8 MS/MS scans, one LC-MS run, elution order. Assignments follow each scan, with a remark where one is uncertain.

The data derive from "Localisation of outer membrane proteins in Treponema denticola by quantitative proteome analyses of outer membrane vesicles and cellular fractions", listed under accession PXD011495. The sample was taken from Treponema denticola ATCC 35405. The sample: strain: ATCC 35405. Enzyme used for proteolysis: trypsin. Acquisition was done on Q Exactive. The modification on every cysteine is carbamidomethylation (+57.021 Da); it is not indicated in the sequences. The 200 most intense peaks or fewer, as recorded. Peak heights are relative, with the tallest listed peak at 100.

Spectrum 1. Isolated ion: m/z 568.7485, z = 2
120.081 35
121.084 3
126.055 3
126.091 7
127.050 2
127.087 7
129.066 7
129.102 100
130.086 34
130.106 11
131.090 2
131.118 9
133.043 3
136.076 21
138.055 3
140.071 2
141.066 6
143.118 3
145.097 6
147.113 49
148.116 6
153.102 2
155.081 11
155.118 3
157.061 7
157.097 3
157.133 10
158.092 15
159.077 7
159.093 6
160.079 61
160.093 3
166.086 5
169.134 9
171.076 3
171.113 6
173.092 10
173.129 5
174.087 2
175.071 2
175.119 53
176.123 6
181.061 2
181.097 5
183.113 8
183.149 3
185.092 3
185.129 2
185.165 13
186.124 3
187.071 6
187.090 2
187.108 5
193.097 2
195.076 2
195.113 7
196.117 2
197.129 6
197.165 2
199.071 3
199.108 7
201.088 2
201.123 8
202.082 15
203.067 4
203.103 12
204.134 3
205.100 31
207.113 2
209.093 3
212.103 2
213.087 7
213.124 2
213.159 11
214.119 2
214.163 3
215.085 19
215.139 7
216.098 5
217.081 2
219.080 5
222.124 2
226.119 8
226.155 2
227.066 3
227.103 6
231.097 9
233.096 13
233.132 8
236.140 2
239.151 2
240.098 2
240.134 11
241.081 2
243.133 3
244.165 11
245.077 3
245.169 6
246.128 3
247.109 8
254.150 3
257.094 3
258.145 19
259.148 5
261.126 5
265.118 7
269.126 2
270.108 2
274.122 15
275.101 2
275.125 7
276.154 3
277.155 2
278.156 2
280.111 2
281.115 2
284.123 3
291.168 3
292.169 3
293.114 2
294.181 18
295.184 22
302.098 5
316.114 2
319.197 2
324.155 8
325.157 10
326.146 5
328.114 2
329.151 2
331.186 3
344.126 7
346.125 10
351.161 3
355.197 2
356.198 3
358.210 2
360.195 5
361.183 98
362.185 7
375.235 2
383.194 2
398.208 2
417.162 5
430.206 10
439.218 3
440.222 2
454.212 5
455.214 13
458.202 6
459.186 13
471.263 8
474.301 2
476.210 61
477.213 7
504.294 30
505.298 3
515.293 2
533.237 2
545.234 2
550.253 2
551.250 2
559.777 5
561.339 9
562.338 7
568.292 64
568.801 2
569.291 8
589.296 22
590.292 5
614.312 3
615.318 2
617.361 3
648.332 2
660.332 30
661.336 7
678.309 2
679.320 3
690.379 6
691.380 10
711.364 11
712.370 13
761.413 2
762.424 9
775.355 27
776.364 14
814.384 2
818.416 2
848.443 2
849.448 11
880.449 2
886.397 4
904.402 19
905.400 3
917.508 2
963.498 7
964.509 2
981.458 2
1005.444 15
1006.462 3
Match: none found
Part of the spectrum fits: ATNSAESVSIR/2 at m/z 567.79, with b_2 173.09, y_1 175.12, y_3 375.24, y_4 474.30, y_5 561.34, y_6 690.38, y_7 761.41, y_8 848.44

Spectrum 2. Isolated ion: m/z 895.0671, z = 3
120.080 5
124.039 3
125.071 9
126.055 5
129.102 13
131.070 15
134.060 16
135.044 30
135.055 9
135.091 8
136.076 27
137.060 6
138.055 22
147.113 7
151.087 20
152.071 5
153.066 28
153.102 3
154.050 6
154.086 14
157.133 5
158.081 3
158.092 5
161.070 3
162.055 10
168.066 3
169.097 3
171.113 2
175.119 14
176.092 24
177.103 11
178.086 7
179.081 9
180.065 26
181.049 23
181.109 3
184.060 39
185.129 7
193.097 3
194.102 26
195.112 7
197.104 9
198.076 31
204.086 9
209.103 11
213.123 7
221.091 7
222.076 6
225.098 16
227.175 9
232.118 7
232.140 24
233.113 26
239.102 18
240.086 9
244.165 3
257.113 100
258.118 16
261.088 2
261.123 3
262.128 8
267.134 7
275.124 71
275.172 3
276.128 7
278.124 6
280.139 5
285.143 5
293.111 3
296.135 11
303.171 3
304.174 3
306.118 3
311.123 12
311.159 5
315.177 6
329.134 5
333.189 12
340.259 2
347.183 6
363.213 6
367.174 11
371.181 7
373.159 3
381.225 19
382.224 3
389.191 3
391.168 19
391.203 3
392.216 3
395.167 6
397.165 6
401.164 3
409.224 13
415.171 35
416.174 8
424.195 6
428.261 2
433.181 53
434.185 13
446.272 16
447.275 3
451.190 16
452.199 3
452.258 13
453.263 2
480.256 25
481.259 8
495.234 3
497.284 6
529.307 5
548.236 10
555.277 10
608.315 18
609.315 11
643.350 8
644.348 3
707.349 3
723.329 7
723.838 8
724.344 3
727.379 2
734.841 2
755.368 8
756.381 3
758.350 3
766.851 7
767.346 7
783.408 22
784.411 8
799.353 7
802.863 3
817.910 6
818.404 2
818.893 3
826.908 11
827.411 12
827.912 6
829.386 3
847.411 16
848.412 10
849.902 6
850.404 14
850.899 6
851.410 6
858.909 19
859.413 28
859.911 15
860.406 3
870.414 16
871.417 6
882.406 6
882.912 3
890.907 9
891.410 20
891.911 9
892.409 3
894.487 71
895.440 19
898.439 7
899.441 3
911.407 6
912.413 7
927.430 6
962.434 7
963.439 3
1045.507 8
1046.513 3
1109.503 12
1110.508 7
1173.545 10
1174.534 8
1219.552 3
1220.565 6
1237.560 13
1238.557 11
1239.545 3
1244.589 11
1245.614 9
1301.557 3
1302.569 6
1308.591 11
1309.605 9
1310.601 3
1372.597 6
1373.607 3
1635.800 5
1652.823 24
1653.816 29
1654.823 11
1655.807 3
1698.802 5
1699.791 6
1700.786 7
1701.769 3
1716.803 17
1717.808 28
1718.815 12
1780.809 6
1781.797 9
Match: no reliable match

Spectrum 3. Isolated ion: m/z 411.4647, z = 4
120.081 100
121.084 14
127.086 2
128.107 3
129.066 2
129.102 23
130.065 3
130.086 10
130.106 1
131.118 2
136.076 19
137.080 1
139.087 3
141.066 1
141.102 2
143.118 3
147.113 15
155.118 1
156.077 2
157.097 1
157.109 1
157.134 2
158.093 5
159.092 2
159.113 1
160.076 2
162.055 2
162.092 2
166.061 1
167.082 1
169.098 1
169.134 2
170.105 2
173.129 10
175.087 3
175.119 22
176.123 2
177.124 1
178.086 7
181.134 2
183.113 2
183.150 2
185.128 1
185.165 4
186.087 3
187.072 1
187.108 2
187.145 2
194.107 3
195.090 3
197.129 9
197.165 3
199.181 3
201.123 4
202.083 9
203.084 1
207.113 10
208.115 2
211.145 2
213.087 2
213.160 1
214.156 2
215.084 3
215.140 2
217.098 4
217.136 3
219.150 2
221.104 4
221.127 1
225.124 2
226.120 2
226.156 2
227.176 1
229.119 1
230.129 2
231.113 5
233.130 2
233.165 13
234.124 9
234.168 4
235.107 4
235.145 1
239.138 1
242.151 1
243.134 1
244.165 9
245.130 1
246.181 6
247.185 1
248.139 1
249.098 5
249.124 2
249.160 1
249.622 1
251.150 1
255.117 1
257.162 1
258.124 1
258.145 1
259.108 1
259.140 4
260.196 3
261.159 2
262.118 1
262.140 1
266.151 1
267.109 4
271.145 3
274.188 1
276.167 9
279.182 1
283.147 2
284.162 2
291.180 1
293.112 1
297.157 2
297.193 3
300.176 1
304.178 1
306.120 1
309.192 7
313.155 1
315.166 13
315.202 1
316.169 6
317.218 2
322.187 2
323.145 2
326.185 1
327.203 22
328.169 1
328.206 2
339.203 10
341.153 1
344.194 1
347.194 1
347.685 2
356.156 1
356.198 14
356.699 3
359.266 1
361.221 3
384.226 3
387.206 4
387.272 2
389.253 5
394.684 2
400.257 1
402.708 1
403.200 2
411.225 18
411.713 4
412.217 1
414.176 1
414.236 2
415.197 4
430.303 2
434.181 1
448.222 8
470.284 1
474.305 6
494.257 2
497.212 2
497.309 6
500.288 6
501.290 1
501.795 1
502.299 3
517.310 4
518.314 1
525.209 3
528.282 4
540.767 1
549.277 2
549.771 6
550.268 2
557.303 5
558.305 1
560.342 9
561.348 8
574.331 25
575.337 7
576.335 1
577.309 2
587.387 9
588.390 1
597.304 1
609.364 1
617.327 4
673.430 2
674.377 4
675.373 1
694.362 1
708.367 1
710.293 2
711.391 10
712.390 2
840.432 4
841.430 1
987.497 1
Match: unidentified

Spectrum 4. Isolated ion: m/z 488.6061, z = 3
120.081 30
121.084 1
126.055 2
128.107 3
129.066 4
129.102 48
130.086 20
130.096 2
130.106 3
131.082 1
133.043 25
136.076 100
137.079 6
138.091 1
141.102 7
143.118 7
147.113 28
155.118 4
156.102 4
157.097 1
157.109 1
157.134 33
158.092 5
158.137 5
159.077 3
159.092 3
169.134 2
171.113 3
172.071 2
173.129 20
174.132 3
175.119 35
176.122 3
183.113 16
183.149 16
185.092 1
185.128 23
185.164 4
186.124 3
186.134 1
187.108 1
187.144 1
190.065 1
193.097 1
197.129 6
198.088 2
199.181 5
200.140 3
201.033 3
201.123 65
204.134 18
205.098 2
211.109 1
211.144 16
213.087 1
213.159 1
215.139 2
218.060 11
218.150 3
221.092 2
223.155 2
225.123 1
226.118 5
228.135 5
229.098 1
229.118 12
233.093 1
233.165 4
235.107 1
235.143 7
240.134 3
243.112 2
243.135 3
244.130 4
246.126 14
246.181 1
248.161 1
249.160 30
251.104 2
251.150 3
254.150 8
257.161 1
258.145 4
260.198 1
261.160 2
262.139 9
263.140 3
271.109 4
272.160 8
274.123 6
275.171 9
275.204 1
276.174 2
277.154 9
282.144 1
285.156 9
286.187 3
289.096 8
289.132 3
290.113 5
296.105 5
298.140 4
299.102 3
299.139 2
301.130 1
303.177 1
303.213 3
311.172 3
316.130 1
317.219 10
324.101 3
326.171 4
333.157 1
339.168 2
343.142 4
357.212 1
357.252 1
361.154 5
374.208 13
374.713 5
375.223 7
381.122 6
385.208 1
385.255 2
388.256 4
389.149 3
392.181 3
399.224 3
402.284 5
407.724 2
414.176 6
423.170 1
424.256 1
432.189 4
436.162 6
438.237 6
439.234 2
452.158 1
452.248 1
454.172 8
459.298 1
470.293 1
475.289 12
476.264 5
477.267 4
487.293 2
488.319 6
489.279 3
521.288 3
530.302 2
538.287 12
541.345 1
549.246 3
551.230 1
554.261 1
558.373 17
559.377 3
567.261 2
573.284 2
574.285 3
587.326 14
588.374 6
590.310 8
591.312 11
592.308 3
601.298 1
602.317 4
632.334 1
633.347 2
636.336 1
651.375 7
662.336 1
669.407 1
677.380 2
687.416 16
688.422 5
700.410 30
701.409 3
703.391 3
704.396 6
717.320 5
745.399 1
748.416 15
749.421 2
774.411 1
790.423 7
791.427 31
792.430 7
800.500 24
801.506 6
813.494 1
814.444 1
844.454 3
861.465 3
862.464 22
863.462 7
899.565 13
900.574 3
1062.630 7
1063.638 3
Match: IAGCYVLEGVVKR (prob. 98%)
Calculated monoisotopic mass: 1462.7966 Da
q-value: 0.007
Peak identities:
136.08 Imm-Y
175.12 y_1
157.13 a_2
133.04 Imm-C(cam)
800.50 y_7
185.13 b_2
558.37 y_5
687.42 y_6
899.57 y_8
289.10 int AGC
1062.63 y_9
381.12 int GCY
801.51 y_7 13C
137.08 Imm-Y 13C
158.09 y_1-NH3
688.42 y_6 13C
402.28 y_3
158.14 a_2 13C
900.57 y_8 13C
1063.64 y_9 13C
559.38 y_5 13C
303.21 y_2
176.12 y_1 13C
286.19 y_2-NH3
399.22 int VLEG
385.26 y_3-NH3
186.13 b_2 13C
385.21 int EGVV
669.41 y_6-H2O
452.16 int AGCY
423.17 int CYV
157.11 y_1-H2O
541.35 y_5-NH3
Probably co-isolated: IASLNGLMR/2 at m/z 487.78, with b_3 272.16, y_4 476.26, y_5 590.31, y_6 703.39, y_7 790.42, y_8 861.47

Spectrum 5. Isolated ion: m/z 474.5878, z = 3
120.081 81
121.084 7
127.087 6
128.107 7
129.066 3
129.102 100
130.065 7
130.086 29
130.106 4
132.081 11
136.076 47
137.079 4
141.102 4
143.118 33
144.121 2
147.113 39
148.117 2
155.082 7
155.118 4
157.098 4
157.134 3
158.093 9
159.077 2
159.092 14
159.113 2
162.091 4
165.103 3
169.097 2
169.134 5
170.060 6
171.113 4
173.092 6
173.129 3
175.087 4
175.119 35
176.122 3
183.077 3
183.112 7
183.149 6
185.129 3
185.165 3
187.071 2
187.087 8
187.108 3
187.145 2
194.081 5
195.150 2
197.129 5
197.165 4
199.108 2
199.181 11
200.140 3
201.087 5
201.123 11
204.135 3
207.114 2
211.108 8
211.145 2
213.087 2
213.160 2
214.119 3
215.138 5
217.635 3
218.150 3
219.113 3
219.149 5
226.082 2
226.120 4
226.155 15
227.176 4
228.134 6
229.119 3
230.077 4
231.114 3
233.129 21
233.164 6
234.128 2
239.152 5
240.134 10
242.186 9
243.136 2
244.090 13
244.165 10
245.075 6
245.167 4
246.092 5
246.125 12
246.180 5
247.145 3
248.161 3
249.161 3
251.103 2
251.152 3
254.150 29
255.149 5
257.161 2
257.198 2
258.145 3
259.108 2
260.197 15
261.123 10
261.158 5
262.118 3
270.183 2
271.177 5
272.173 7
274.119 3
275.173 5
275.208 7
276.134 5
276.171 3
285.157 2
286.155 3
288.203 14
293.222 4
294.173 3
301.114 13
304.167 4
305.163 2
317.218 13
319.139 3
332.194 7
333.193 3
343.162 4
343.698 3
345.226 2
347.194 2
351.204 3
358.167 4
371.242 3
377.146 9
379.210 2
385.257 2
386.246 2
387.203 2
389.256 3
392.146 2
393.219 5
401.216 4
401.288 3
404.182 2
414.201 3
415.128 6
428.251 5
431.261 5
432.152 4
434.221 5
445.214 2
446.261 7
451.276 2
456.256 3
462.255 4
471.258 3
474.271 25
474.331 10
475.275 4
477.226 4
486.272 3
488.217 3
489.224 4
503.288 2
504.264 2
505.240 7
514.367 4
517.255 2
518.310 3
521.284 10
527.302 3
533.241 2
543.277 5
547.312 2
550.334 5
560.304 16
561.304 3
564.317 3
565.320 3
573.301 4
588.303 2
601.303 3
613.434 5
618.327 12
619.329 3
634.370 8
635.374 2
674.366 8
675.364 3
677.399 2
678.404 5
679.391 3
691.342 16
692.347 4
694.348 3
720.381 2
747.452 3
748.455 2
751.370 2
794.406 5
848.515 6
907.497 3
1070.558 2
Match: IKFNDLMNEGIK (prob. 99%)
Calculated monoisotopic mass: 1420.7384 Da
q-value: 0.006
Peak identities:
129.10 y_1-H2O
120.08 Imm-F
147.11 y_1
130.09 y_1-NH3
691.34 y_6
560.30 y_5
260.20 y_2
301.11 int NEG
317.22 y_3
618.33 b_5
242.19 b_2
377.15 int FND
121.08 Imm-F 13C
505.24 int KFND
446.26 y_4
543.28 y_5-NH3
428.25 y_4-H2O
130.11 y_1-H2O 13C
692.35 y_6 13C
432.15 int MNEG
343.16 int NDL
601.30 b_5-NH3
561.30 y_5 13C
486.27 b_4-NH3
371.24 b_3-H2O
619.33 b_5 13C
389.26 b_3
488.22 int LMNE
414.20 int NEGI
517.26 y_9 2+
159.11 y_3 2+
148.12 y_1 13C

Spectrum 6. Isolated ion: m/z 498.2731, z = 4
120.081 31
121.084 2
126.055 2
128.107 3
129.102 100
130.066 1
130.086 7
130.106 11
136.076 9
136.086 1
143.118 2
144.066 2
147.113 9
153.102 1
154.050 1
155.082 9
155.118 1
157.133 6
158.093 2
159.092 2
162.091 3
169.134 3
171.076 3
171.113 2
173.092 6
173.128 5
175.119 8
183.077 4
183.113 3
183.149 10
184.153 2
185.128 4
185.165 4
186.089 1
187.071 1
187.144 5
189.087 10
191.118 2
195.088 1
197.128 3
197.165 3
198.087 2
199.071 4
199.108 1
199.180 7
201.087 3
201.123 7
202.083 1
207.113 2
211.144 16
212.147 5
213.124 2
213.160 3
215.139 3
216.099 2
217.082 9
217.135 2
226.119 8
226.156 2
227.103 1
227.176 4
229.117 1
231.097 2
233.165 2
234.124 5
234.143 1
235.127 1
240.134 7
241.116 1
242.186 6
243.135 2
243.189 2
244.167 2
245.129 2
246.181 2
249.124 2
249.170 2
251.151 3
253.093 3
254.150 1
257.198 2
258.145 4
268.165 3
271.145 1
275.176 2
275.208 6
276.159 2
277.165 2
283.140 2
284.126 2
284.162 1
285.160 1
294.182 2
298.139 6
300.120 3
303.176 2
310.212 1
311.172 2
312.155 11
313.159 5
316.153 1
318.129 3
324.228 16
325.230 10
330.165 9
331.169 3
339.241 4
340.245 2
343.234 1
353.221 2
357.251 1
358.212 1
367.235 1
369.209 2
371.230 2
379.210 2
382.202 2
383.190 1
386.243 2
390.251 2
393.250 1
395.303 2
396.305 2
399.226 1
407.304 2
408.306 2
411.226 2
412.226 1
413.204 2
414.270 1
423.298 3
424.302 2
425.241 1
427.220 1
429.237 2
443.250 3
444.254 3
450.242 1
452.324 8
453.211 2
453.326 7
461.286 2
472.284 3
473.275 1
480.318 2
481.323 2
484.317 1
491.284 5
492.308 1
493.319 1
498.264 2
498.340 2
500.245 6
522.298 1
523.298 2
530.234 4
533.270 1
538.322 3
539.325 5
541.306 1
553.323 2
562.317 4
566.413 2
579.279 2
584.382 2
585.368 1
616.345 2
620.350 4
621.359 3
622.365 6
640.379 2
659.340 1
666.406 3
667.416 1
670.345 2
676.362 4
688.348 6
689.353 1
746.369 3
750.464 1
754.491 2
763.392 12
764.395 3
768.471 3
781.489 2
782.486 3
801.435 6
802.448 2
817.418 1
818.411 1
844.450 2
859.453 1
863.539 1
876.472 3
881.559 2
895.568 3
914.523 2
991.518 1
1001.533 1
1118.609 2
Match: EAISETLKEIISNASEKK (prob. 90%)
Calculated monoisotopic mass: 1989.0630 Da
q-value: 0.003
Peak identities:
129.10 y_1-H2O
763.39 y_7
130.11 y_1-H2O 13C
147.11 y_1
130.09 y_1-NH3
275.21 y_2
173.09 a_2
491.28 y_4
562.32 y_5
676.36 y_6
183.08 b_2-H2O
876.47 y_8
746.37 y_7-NH3
201.09 b_2
764.40 y_7 13C
1118.61 y_10
386.24 y_3-H2O
382.20 y_7 2+
257.20 y_2-H2O
659.34 y_6-NH3
1001.53 b_9
859.45 y_8-NH3
473.28 y_4-H2O
383.19 b_4-H2O

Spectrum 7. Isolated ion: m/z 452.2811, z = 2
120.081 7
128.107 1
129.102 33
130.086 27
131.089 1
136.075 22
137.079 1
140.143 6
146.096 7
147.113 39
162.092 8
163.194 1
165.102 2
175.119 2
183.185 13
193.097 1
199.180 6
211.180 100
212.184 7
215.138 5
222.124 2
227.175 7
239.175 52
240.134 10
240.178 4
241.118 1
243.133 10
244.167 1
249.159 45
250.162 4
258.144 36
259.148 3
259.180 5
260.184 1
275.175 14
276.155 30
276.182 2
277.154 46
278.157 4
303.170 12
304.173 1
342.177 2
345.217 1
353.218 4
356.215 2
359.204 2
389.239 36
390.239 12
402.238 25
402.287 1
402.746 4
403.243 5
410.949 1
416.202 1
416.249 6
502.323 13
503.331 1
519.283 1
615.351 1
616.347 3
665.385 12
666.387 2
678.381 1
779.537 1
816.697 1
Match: unassigned

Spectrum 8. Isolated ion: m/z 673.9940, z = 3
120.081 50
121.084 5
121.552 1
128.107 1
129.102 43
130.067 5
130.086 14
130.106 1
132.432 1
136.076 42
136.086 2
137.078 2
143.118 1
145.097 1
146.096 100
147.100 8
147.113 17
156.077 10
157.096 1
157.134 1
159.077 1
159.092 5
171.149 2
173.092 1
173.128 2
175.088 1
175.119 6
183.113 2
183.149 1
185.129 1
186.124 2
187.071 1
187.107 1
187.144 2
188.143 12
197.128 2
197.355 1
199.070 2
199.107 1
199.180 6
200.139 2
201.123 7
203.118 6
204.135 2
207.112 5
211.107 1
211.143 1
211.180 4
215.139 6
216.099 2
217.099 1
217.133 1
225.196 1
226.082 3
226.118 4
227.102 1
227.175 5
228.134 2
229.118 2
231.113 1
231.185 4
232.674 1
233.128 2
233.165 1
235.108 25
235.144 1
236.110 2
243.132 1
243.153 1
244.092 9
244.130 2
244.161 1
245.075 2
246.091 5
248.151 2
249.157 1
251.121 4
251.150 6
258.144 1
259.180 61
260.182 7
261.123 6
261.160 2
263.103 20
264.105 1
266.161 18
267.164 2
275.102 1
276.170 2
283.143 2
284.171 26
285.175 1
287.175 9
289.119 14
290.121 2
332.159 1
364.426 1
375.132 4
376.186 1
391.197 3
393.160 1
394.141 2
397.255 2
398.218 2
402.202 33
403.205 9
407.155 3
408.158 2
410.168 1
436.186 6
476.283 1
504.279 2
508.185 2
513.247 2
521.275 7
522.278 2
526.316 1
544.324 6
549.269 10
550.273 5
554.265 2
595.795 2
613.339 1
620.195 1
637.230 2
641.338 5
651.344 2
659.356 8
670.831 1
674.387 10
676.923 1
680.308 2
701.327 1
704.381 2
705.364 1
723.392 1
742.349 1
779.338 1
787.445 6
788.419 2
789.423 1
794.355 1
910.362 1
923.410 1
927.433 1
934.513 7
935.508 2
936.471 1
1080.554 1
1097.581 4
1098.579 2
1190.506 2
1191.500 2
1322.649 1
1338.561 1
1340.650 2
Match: no peptide assigned